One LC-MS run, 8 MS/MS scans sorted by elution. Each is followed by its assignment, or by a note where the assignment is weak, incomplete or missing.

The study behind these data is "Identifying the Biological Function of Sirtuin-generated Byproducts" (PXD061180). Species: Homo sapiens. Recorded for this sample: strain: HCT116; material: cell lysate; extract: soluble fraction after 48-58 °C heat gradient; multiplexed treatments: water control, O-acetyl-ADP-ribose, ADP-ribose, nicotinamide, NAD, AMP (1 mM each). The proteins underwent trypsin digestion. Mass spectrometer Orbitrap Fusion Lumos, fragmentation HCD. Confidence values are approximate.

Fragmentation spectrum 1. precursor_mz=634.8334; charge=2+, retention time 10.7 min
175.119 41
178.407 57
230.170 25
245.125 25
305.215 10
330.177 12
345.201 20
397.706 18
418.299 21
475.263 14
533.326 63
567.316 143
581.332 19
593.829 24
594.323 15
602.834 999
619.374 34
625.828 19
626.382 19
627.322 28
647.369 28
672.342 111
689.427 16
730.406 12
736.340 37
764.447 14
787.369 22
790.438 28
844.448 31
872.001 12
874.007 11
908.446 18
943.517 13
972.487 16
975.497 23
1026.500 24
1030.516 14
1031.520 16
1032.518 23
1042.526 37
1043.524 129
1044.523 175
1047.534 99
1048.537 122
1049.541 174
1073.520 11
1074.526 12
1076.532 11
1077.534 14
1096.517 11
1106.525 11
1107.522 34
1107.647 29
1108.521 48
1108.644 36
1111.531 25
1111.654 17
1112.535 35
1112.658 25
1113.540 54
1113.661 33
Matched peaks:
175.119 y(1)+
245.125 y(2)-NH3+
305.215 tag ion
418.299 b(1)+
475.263 y(4)+
533.326 b(2)+
602.834 precursor-CH4SO++
619.374 a(3)+
625.828 precursor-H2O++
647.369 b(3)+
672.342 y(6)-CH4SO+
730.406 b(4)-CH4SO+
736.340 y(6)+
787.369 y(7)-CH4SO+
844.448 b(5)-CH4SO+
908.446 b(5)+
943.517 b(6)-CH4SO+
1076.532 b(7)-H2O+
1077.534 b(7)-H2O+ isotope
Peptide candidates:
1) [TMTpro]-LDNM[Oxidation]NVSR (fairly confident, 90%)

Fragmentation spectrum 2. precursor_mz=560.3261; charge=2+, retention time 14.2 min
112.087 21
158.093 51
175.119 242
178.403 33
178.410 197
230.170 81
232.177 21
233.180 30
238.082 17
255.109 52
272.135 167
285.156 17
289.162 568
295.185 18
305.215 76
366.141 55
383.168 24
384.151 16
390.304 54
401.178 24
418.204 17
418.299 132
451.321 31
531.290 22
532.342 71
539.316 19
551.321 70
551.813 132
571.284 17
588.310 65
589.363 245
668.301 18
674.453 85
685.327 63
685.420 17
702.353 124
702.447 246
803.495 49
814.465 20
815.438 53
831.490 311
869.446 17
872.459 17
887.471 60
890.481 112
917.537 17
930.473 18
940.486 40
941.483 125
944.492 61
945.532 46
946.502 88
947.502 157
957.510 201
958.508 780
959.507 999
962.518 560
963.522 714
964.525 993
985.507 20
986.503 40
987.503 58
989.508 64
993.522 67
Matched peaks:
112.087 Imm-R-NH3
158.093 y(1)-NH3+
175.119 y(1)+
272.135 y(2)-NH3+
285.156 NGL internal
289.162 y(2)+
305.215 tag ion
390.304 a(1)+
401.178 y(3)-NH3+
418.204 y(3)+
418.299 b(1)+
531.290 y(4)+
532.342 b(2)+
551.321 precursor-H2O++
551.813 precursor-NH3++
571.284 y(5)-NH3+
588.310 y(5)+
589.363 b(3)+
674.453 a(4)+
685.327 y(6)-NH3+
685.420 b(4)-NH3+
702.353 y(6)+
702.447 b(4)+
803.495 a(5)+
814.465 b(5)-NH3+
831.490 b(5)+
917.537 a(6)+
945.532 b(6)+
Peptide candidates:
1) [TMTpro]-LNGLENR (confident, 99%)

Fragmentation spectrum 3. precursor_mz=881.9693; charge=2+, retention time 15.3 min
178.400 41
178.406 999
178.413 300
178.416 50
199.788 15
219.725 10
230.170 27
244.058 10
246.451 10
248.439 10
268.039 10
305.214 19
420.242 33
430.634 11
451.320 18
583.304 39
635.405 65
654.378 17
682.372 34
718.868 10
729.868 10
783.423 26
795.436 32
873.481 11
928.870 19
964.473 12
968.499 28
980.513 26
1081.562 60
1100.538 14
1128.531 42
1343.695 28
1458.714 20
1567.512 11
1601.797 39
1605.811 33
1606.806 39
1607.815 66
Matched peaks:
305.214 tag ion
420.242 b(1)+
451.320 y(1)+
583.304 b(2)+
635.405 y(3)+
654.378 a(3)+
682.372 b(3)+
783.423 b(4)+
795.436 y(4)+
968.499 b(7)+
980.513 y(7)+
1081.562 y(8)+
1100.538 a(8)+
1128.531 b(8)+
1343.695 y(10)+
Peptide candidates:
1) [TMTpro]-DYVTGGAC[Carbamidomethyl]PSK[TMTpro] (confident, 99%)

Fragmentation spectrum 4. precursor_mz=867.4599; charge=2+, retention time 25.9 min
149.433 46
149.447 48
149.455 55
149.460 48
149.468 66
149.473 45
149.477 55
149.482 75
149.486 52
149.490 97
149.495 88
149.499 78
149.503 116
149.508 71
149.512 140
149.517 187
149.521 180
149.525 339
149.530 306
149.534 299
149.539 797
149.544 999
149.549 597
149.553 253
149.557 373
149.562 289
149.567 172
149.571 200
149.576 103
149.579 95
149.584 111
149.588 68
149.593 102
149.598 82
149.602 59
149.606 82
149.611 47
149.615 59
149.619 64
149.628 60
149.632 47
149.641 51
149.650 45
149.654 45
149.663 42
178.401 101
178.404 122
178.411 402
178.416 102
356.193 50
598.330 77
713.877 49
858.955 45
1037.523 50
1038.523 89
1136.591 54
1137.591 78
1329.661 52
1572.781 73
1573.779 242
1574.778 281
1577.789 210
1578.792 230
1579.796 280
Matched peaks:
356.193 y(3)-NH3+
598.330 y(5)+
858.955 precursor-NH3++
1037.523 b(7)+
1136.591 b(8)+
Peptide candidates:
1) [TMTpro]-TGTSEWAVPQPTR (tentative, 60%)

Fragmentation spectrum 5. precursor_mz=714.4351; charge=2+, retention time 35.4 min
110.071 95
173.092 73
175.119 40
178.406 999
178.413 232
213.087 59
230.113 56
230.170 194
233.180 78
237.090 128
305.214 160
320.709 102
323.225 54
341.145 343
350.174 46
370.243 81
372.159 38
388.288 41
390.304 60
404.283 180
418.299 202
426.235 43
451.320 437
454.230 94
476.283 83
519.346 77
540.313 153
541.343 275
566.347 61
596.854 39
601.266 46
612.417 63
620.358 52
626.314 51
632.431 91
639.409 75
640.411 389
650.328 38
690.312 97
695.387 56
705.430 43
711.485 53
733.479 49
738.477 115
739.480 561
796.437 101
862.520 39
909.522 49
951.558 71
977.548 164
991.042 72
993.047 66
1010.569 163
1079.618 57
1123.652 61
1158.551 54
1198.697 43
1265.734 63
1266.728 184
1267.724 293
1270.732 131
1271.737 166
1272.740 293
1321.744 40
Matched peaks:
305.214 tag ion
390.304 a(1)+
418.299 b(1)+
451.320 y(1)+
519.346 b(2)+
566.347 y(2)+
632.431 b(3)+
695.387 y(3)+
705.430 precursor-H2O++
733.479 b(4)+
796.437 y(4)+
862.520 b(5)+
909.522 y(5)+
977.548 b(6)+
1010.569 y(6)+
Peptide candidates:
1) [TMTpro]-LTLTEDK[TMTpro] (confident, 99%)

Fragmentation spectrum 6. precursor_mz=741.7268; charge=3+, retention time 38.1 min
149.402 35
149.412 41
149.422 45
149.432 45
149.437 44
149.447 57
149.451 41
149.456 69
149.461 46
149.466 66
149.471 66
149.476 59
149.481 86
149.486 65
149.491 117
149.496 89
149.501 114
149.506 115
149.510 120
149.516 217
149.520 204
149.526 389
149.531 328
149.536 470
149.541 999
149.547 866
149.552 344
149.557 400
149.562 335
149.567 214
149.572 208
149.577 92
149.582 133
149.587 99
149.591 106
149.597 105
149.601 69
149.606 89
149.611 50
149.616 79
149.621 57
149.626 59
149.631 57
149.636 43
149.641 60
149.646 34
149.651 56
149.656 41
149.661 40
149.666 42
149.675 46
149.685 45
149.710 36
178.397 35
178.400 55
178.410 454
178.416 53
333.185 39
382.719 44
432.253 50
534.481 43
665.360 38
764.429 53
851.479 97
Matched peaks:
665.360 b(3)+
764.429 b(4)+
851.479 y(5)+
Peptide candidates:
1) [TMTpro]-NVM[Oxidation]VVSC[Carbamidomethyl]VYPSSEK[TMTpro] (tentative, 60%)

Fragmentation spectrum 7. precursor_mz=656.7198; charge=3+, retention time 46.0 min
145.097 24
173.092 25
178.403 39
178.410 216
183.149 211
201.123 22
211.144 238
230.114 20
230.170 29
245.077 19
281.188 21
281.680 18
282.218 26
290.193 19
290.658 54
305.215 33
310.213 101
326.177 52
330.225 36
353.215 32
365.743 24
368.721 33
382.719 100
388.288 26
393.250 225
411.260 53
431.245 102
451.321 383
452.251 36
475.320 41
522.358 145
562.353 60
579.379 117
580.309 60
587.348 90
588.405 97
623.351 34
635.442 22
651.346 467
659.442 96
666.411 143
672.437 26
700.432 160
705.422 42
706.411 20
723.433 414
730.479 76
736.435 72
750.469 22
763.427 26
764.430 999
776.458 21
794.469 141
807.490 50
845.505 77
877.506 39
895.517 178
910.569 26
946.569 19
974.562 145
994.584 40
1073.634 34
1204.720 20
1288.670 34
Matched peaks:
145.097 TA-CO internal
173.092 TA internal
183.149 IP-CO internal
201.123 VT internal
211.144 IP internal
230.114 TAG internal
281.680 y(2)-NH3++
290.193 y(2)++
305.215 tag ion
310.213 PLV internal
353.215 y(4)-H2O++
411.260 PLVT internal
451.321 y(1)+
452.251 b(1)+
562.353 y(2)-NH3+
579.379 y(2)+
580.309 b(3)+
587.348 b(4)-CH4SO+
623.351 a(4)+
651.346 b(4)+
666.411 y(3)+
700.432 b(5)-CH4SO+
705.422 y(4)-H2O+
706.411 y(4)-NH3+
723.433 y(4)+
736.435 a(5)+
764.430 b(5)+
776.458 y(5)-H2O+
794.469 y(5)+
877.506 y(6)-H2O+
895.517 y(6)+
910.569 b(7)-CH4SO+
946.569 a(7)+
974.562 b(7)+
994.584 y(7)+
1073.634 b(8)+
1204.720 y(9)+
Peptide candidates:
1) [TMTpro]-M[Oxidation]AGAIPLVTAGSQK[TMTpro] (confident, 99%)

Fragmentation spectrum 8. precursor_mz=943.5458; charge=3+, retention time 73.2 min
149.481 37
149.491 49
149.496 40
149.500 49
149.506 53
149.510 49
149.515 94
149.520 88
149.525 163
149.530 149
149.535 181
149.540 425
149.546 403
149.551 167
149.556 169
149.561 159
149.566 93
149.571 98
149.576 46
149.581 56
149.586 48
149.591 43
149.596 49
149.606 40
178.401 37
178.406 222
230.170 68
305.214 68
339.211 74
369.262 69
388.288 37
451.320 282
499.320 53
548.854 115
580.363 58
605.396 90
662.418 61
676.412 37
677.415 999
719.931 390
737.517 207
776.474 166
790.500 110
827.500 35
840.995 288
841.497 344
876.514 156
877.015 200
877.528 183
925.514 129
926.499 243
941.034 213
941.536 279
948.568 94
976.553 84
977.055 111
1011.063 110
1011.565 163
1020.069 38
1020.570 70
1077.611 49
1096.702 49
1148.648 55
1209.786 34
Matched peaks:
305.214 tag ion
339.211 y(3)++
369.262 b(1)++
451.320 y(1)+
499.320 b(3)++
548.854 b(4)++
580.363 y(2)+
605.396 b(5)++
662.418 b(6)++
677.415 y(3)+
719.931 b(7)++
737.517 b(1)+
776.474 b(8)++
790.500 y(4)+
840.995 b(9)++
841.497 b(9)++ isotope
876.514 b(10)++
877.015 b(10)++ isotope
877.528 y(5)+
941.034 b(11)++
941.536 b(11)++ isotope
948.568 y(6)+
976.553 b(12)++
977.055 b(12)++ isotope
1011.063 b(13)-H2O++
1011.565 b(13)-NH3++
1020.069 b(13)++
1020.570 b(13)++ isotope
1077.611 y(7)+
1096.702 b(4)+
1148.648 y(8)+
1209.786 b(5)+
Peptide candidates:
1) [TMTpro]-K[TMTpro]PYVLNDLEAEASLPEK[TMTpro] (confident, 99%)